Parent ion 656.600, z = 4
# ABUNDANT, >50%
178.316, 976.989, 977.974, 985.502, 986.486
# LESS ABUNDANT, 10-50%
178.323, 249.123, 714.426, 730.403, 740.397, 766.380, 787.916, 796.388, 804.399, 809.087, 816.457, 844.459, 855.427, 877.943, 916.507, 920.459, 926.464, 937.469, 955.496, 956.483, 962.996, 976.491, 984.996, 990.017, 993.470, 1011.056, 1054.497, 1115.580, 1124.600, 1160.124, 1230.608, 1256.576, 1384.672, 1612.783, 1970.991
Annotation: z8 at 937.469, z14++ at 816.457, z17++ at 1011.056, c8 at 993.470, c12++ at 730.403, c13++ at 787.916, c14++ at 844.459, c17++ at 990.017, c20++ at 1160.124
Call: TVC(cam)EPIFEKPLKDISFGQVLM(ox)R
Estimated confidence: probable
Mods: carbamidomethylation on C3 and oxidation on M21
Molecular formula: C118H191N29O34S2
Monoisotopic mass: 2622.3550 Da
Explained intensity: 16%
Backbone bonds with an ion: 7 of 21
Measured neutral mass: 2622.371 Da
Order taken from the database: T1-P5, I6-E8, K9-K12, S15-G17, Q18-L20, M21-R22

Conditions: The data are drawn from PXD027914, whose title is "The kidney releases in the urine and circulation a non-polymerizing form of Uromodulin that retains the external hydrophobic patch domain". Conditions of this sample: organism: Homo sapiens; method: Orbitrap Fusion Lumos, trypsin digest, EThcD. The proteins underwent trypsin digestion. Frag. method: EThcD.